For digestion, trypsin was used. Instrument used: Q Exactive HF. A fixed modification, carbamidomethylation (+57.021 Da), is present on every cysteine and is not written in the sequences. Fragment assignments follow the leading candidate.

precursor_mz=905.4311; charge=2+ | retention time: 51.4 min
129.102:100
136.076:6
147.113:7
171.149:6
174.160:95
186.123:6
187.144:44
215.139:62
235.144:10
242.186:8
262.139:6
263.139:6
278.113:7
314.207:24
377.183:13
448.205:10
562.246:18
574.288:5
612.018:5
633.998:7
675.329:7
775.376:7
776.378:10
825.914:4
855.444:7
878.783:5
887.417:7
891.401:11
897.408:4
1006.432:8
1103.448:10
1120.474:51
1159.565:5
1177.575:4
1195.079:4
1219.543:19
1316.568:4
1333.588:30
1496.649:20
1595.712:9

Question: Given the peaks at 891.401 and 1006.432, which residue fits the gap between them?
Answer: For a gap of 115.031, the match is aspartate (D), with residue mass 115.027.

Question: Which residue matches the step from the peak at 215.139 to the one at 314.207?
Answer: The peaks are 99.068 apart, matching valine (V) with residue mass 99.068.

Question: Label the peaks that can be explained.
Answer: 147.11 is y1 | 262.14 is y2 | 448.21 is y4 | 562.25 is y5 | 675.33 is y6 | 776.38 is y7 | 891.40 is y8 | 1006.43 is y9 | 1120.47 is y10 | 1219.54 is y11 | 1333.59 is y12 | 1496.65 is y13 | 1595.71 is y14 | 215.14 is b2 | 314.21 is b3 | 129.10 is y1-H2O | 1103.45 is y10-NH3 | 1316.57 is y12-NH3 | 574.29 is b5-NH3 | 187.14 is a2 | 235.14 is int VY-CO | 263.14 is int VY | 278.11 is int YN | 377.18 is int VYN | 136.08 is Imm-Y

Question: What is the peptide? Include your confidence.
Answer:
1. TIVYNVNDDTLNADDK (0.99)